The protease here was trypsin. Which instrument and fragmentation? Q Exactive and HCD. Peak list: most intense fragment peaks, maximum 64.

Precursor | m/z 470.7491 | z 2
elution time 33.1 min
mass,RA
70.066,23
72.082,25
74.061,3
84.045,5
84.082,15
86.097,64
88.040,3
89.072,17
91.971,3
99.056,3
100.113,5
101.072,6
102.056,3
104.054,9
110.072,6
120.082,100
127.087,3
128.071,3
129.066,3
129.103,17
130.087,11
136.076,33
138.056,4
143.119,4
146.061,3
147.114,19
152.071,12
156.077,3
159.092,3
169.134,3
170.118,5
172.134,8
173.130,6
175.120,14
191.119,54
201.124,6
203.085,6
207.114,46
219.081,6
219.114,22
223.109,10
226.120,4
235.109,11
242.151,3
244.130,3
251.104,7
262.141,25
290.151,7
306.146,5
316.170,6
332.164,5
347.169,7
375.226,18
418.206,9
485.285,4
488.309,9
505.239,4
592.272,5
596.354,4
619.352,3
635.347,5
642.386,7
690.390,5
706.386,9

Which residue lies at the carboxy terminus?
Lysine, K.

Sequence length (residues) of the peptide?
Residue count: 8.

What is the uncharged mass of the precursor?
Neutral mass: 939.484 Da; formula: (m/z − 1.00728) × 2.

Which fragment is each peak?
147.114 (y1 +K) | 262.141 (y2 +D) | 375.226 (y3 +I) | 706.386 (y6 +PHP) | 235.109 (b2 +SF) | 332.164 (b3 +P) | 129.103 (y1-18) | 130.087 (y1-17) | 244.130 (y2-18) | 207.114 (a2) | 70.066 (P immonium) | 84.082 (K-17 immonium) | 86.097 (L/I immonium) | 88.040 (D immonium) | 110.072 (H immonium) | 120.082 (F immonium)

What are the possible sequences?
SFPHPIDK
Confidence: strong

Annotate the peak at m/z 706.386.
The peak at m/z 706.386 belongs to y6, i.e. the last 6 residues (PHPIDK), charge 1+.

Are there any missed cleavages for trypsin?
No.

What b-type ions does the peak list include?
b2 and b3.